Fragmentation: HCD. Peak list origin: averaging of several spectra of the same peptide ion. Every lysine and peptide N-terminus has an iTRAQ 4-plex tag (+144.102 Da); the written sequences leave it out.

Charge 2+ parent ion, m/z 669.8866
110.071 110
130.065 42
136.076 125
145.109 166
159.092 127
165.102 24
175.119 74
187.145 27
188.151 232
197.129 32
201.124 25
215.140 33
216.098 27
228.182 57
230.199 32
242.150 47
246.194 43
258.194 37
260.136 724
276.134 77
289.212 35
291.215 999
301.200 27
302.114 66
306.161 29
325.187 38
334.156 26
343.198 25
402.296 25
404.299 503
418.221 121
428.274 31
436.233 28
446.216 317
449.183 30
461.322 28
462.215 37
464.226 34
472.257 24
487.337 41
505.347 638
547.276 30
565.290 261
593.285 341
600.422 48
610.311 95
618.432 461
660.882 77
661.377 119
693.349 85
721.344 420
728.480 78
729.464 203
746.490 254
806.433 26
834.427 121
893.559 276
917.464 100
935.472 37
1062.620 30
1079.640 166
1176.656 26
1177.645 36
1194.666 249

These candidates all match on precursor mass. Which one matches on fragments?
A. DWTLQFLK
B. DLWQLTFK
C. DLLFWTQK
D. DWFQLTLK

DWFQLTLK (D). Counting the matched b and y ions gives 8 for A, 3 for B, 3 for C and 13 for D.

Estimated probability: 0.99
Fragment ions:
145.109,tag ion
159.092,imm. W
187.145,int LT-CO
197.129,int LT-H2O
215.140,int LT
242.150,int QL
260.136,b1
276.134,int FQ
291.215,y1
306.161,int WF-CO
325.187,int QLT-H2O
334.156,int WF
343.198,int QLT
404.299,y2
418.221,a2
446.216,b2
462.215,int WFQ
487.337,y3-H2O
505.347,y3
565.290,a3
593.285,b3
600.422,y4-H2O
618.432,y4
660.882,parent-H2O^2
661.377,parent-NH3^2
693.349,a4
721.344,b4
728.480,y5-H2O
729.464,y5-NH3
746.490,y5
806.433,a5
834.427,b5
893.559,y6
917.464,b6-H2O
935.472,b6
1062.620,y7-NH3
1079.640,y7